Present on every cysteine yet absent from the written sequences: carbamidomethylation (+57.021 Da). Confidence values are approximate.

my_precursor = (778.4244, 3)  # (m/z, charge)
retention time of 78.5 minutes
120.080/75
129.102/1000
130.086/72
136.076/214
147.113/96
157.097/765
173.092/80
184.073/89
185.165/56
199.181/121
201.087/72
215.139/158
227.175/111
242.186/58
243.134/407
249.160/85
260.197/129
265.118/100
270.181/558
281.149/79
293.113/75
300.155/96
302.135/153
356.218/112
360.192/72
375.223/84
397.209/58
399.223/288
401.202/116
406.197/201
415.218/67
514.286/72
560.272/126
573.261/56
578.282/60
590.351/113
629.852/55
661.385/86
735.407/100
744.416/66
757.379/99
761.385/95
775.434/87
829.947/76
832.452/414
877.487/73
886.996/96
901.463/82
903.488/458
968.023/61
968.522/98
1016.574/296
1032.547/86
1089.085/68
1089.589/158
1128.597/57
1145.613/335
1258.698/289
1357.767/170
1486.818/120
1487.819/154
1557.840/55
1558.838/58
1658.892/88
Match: [+43.0058]-ILEYLTAEVLELAGNASKDLK
Match confidence: 99%
Other candidates: none found
PTMs: carbamylation on the N-terminus | Formula: C104H173N25O35 | Precursor error: -0.5 ppm | Cleavages seen: 18 of 20 | Observed mass: 2332.251 Da
Peak identities:
  129.10 a1
  130.09 y1-NH3
  136.08 immonium Y
  147.11 y1
  157.10 b1
  173.09 int. TA
  201.09 int. AE
  215.14 int. LT
  242.19 a2
  243.13 int. LE
  260.20 y2
  265.12 int. EY-CO
  270.18 b2
  293.11 int. EY
  300.16 int. AEV
  302.14 int. TAE
  356.22 int. LEL
  375.22 y3
  399.22 b3
  401.20 int. TAEV
  406.20 int. LEY
  415.22 int. LTAE
  590.35 y5
  629.85 y12^2
  661.39 y6
  775.43 y7
  829.95 y16^2
  832.45 y8
  877.49 y17-H2O^2
  903.49 y9
  968.02 y18^2
  968.52 y18^2 iso1
  1016.57 y10
  1032.55 y19^2
  1089.09 y20^2
  1089.59 y20^2 iso1
  1128.60 y11-NH3
  1145.61 y11
  1258.70 y12
  1357.77 y13
  1486.82 y14
  1487.82 y14 iso1
  1557.84 y15
  1558.84 b14
  1658.89 y16

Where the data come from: Taxon: Homo sapiens. The fragments were produced by HCD.